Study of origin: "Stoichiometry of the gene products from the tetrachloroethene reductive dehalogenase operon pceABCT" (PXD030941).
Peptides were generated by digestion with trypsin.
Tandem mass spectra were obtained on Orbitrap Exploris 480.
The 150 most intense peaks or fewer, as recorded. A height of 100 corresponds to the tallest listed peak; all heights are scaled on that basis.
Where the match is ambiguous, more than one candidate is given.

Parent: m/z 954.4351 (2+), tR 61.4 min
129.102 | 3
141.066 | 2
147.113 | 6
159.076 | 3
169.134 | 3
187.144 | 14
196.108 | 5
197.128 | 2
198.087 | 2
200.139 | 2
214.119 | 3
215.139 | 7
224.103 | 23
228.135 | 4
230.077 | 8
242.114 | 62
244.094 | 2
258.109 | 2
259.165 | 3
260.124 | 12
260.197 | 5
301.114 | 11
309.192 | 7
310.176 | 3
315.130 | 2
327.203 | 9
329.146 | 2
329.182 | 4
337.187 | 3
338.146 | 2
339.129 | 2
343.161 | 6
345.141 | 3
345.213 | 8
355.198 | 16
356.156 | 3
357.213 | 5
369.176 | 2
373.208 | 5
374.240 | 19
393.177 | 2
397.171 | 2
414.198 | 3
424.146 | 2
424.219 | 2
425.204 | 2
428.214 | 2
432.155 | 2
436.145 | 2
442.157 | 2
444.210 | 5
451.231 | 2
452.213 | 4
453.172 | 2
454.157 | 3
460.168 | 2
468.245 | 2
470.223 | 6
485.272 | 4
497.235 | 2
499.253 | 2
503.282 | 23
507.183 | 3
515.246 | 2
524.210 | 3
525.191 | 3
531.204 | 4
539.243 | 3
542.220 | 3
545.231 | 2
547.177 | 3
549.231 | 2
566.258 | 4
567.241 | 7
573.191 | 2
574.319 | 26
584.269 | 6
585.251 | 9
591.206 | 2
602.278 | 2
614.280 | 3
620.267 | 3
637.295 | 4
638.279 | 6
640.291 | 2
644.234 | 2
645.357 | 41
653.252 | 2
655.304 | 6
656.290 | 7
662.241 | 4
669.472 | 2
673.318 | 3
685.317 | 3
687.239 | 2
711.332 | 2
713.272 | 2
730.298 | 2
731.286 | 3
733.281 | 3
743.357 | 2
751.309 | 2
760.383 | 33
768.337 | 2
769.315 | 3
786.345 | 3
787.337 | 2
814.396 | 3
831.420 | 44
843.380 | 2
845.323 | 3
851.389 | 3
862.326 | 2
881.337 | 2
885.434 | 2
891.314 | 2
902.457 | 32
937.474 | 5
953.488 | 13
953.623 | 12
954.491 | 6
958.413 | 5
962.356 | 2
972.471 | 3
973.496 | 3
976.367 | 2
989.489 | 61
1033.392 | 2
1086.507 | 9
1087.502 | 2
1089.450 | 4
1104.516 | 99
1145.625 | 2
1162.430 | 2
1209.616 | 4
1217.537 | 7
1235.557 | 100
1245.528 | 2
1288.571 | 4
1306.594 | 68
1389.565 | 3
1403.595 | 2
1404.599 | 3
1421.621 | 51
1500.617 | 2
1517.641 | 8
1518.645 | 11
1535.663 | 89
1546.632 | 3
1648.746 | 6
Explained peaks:
mz,ion
147.113,y1 +K
260.197,y2 +L
374.240,y3 +N
503.282,y4 +E
574.319,y5 +A
645.357,y6 +A
760.383,y7 +D
831.420,y8 +A
902.457,y9 +A
989.489,y10 +S
1104.516,y11 +D
1235.557,y12 +M
1306.594,y13 +A
1421.621,y14 +D
1535.663,y15 +N
768.337,y15++
1648.746,y16 +I
159.076,b2 +GT
260.124,b3 +T
373.208,b4 +I
602.278,b6 +ND
673.318,b7 +A
129.102,y1-H2O
357.213,y3-NH3
485.272,y4-H2O
743.357,y7-NH3
814.396,y8-NH3
885.434,y9-NH3
972.471,y10-NH3
1086.507,y11-H2O
1217.537,y12-H2O
1404.599,y14-NH3
1517.641,y15-H2O
1518.645,y15-NH3
141.066,b2-H2O
242.114,b3-H2O
355.198,b4-H2O
470.223,b5-NH3
584.269,b6-H2O
585.251,b6-NH3
655.304,b7-H2O
656.290,b7-NH3
786.345,b8-H2O
345.213,a4
187.144,internal-TI-CO
197.128,internal-TI-H2O
200.139,internal-IN-CO
215.139,internal-TI
228.135,internal-IN
230.077,internal-ND
244.094,internal-EN
258.109,internal-AAD
301.114,internal-NDA
315.130,internal-AEN
329.146,internal-AADA
329.182,internal-TIN
343.161,internal-IND
345.141,internal-DSAA
414.198,internal-INDA
428.214,internal-AENL
432.155,internal-NDAM
444.210,internal-TIND
1087.502,y11-H2O iso1
Best match: GTTINDAMDSAADAAENLK (prob. 99%)
Modifications: none | Calculated monoisotopic mass: 1906.8578 Da | Precursor error: -1.1 ppm | Backbone bonds with an ion: 17 of 18 | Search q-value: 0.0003